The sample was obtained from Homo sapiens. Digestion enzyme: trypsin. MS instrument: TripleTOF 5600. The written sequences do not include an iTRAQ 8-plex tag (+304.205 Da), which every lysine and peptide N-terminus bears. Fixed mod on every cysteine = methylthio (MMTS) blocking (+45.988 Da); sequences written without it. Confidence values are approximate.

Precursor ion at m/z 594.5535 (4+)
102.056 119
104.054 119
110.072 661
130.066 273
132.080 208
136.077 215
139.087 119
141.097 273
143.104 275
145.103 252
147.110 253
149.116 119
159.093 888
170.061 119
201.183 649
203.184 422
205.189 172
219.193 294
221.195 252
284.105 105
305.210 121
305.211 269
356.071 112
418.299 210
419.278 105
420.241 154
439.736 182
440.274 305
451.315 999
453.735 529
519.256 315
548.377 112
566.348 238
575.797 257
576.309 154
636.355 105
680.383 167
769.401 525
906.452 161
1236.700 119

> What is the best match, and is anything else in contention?
TFTDHMLMVEWNDK (high, 99%)

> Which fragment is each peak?
m/z 451.315: y(1)
m/z 566.348: y(2)
m/z 680.383: y(3)
m/z 769.401: b(4)
m/z 906.452: b(5)
m/z 453.735: b(5)^2
m/z 519.256: b(6)^2
m/z 575.797: b(7)^2
m/z 636.355: b(3)-H2O
m/z 102.056: imm E
m/z 104.054: imm M
m/z 110.072: imm H
m/z 159.093: imm W
m/z 305.211: whole tag

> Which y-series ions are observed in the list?
y1, y2 and y3.

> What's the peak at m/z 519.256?
The ion observed at m/z 519.256 is b(6)^2. It represents the first 6 residues (TFTDHM), charge 2+.

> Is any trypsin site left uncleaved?
It has none.